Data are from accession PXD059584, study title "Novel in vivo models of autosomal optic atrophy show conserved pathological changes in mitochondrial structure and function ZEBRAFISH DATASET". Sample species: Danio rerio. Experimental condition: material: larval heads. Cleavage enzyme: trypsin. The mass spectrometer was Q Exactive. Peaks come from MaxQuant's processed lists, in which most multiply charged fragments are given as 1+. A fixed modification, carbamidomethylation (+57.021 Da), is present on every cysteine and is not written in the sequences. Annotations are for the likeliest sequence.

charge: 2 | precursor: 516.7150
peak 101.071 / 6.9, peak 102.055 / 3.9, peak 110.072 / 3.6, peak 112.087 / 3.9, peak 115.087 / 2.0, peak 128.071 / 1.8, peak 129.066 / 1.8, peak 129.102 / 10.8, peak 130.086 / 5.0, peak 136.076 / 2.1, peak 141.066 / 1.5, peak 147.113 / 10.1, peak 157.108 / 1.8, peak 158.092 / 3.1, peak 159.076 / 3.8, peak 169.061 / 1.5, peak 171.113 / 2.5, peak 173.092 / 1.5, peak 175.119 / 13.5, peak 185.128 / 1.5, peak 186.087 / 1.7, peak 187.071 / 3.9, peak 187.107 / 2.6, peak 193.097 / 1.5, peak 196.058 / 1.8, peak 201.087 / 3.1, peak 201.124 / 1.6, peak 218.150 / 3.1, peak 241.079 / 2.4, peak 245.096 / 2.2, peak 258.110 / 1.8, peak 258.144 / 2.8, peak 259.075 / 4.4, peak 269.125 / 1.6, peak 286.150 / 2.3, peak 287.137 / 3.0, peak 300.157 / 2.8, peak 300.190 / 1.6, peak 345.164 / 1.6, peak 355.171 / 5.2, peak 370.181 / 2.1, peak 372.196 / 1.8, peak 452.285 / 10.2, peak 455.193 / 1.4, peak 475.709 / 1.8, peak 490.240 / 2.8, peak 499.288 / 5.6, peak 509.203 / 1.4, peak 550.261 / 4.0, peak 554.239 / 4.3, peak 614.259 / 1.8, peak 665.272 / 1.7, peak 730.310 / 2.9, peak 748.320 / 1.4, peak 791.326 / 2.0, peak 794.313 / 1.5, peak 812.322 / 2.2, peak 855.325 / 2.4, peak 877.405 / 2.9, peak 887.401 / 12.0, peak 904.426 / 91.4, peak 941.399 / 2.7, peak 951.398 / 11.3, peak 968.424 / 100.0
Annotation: 175.119 is y1 +R, 614.259 is y4 +YM(ox)E, 157.108 is y1-H2O, 158.092 is y1-NH3, 286.150 is y2-H2O, 287.137 is y2-NH3, 550.261 is y4-CH4SO, 812.322 is y6-CH4SO, 355.171 is b3-CH4SO, 665.272 is b5-CH4SO, 794.313 is b6-CH4SO, 102.055 is Imm-E, 112.087 is Imm-R-NH3, 136.076 is Imm-Y
Putative peptide: RM(ox)DYM(ox)ER
P(correct): 0.90
Modified residues: oxidation on M2 and oxidation on M5
Formula: C40H65N13O15S2
Calculated mass: 1031.4165 Da
Precursor mass error: -1.0 ppm
Explained intensity: 12%
Bond coverage: 2 of 6
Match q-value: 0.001
Precursor neutral mass: 1031.415 Da